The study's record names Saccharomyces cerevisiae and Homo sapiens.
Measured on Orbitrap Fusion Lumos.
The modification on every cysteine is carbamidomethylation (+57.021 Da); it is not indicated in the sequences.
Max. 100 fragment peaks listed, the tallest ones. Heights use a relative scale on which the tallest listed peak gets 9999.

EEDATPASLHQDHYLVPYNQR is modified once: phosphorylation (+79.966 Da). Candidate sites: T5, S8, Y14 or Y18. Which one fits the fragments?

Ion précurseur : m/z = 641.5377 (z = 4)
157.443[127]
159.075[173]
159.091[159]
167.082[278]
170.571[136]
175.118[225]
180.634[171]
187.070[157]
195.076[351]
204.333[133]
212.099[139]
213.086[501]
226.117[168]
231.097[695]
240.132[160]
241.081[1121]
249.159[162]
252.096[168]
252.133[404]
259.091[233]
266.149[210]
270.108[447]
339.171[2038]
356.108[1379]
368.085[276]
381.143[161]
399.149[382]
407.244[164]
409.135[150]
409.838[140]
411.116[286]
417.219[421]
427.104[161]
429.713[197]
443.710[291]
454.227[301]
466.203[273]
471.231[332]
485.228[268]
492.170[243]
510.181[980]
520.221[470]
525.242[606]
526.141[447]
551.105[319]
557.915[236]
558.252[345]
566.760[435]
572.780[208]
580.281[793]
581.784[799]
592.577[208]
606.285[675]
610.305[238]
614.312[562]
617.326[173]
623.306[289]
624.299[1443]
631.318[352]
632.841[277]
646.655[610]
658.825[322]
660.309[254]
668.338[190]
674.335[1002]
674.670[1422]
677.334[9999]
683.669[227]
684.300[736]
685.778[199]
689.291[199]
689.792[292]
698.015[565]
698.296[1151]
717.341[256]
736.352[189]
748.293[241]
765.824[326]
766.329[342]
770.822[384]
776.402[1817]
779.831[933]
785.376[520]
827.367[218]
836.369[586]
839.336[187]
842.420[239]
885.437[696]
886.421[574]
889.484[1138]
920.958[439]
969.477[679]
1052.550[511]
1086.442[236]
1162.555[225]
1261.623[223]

y16³⁺ at 646.655, y14²⁺ at 885.437 and y16²⁺ at 969.477: consistent with T5, not with S8. Evidence: y16³⁺ at 646.655, y14²⁺ at 885.437 and y16²⁺ at 969.477. Fits T5. Does not fit Y14. y5²⁺ at 339.171, y5 at 677.334 and y6 at 776.402 can be explained by T5 but not by Y18. EEDAT[Phospho]PASLHQDHYLVPYNQR, with T5 as the site.

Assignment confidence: firm, 99%
Explained peaks: AS internal 159.075, y1 175.118, DA internal 187.070, a2 231.097, b2-H2O 241.081, b2 259.091, y5²⁺ 339.171, b3-H2O 356.108, DAT[Phospho] internal 368.085, y3 417.219, y4 580.281, y15³⁺ 614.312, y16³⁺ 646.655, y5-NH3 660.309, y5 677.334, y6 776.402, y12²⁺ 785.376, y14²⁺ 885.437, y7 889.484, y15²⁺ 920.958, y16²⁺ 969.477, y8 1052.550